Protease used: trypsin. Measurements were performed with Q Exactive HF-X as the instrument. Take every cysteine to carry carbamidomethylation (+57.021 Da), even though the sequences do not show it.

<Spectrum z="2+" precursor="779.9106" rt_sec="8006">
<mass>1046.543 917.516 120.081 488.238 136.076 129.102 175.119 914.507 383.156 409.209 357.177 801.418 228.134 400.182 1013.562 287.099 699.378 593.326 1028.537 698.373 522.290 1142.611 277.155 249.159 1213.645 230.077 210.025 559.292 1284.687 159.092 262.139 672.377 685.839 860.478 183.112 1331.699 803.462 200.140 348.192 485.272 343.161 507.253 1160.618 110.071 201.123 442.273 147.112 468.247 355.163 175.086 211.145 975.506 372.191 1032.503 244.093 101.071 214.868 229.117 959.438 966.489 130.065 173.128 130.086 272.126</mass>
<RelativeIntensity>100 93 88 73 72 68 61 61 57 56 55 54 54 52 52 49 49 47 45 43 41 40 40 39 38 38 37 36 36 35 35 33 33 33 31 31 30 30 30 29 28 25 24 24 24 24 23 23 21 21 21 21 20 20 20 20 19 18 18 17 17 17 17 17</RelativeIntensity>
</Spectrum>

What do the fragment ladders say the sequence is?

In neutral form, the 2+ precursor at m/z 779.9106 has a mass of 1557.807 Da.

Series: y; read from: C-terminus; start: water plus a proton (19.018):
y1 147.112: +128.094 = K
y2 262.139: +115.027 = D
y3 409.209: +147.070 = F
y4 522.290: +113.081 = L/I
y5 593.326: +71.036 = A
y7 803.462: +210.136 = perhaps L/I + P (order unknown)
y8 860.478: +57.016 = G
y9 917.516: +57.038 = G
y10 1046.543: +129.027 = E
Last y -> MH+ (whole peptide): 512.27 = a gap, not read here

b series | from N-terminus | start H+ (1.007):
b2 228.134: +227.127 = perhaps A + R, or L/I + N, or Q + V (order unknown)
b3 343.161: +115.027 = D
b4 400.182: +57.021 = G
b? 966.489: +566.307 = a gap, not read here

Between the cleavages of b 400.182 and y 1046.543, by the precursor mass: 113.10 = L/I

From these steps alone: (227.127 Da)DGLEGG(210.136 Da)ALFDK. I and L are not distinguished.

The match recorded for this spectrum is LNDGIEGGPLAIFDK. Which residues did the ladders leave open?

- LN: calculated 227.127, observed 227.127
- PL: calculated 210.137, observed 210.136
The whole peptide comes to 1557.804 Da, against 1557.807 measured.

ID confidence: 99%
What each peak is: 120.081: Imm-F, 129.102: y1-18, 130.086: y1-17, 147.112: y1, 200.140: a2, 228.134: b2, 244.093: internal EGG, 262.139: y2, 287.099: internal NDG, 343.161: b3, 357.177: internal GIEG, 383.156: b4-17, 400.182: b4, 409.209: y3, 522.290: y4, 593.326: y5, 803.462: y7, 860.478: y8, 917.516: y9, 966.489: b10, 1028.537: y10-18, 1046.543: y10, 1142.611: y11-17, 1331.699: y13